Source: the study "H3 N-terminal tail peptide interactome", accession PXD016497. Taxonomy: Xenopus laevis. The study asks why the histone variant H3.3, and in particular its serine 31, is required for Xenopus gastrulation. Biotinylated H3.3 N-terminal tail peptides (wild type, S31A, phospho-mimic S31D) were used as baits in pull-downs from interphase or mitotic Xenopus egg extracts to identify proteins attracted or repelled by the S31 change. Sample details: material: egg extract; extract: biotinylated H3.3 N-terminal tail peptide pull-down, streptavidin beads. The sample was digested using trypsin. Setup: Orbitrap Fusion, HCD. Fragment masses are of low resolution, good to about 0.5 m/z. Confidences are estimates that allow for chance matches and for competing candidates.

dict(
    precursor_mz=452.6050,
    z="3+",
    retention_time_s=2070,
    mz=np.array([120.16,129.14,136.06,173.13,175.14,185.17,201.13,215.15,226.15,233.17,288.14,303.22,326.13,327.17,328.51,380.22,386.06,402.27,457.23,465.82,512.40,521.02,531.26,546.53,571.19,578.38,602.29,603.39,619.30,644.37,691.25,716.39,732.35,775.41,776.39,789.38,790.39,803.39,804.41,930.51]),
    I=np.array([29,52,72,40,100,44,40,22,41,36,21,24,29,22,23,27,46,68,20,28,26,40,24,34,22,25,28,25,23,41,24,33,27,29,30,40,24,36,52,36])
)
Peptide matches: {"LSPQTLNSIVKR": 0.99}
Precursor error: -0.1 ppm
Matched intensity: 35%
Bonds covered: 7 of 11
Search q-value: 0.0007
Precursor neutral mass: 1354.793 Da
Peak annotations:
175.14 → y(1)
402.27 → y(3)
386.06 → y(10)^3+
173.13 → a(2)
201.13 → b(2)
930.51 → y(8)
716.39 → y(6)
602.29 → y(5)
465.82 → y(8)^2+
578.38 → y(10)^2+
303.22 → y(2)
457.23 → y(8)-17^2+ or y(8)-18^2+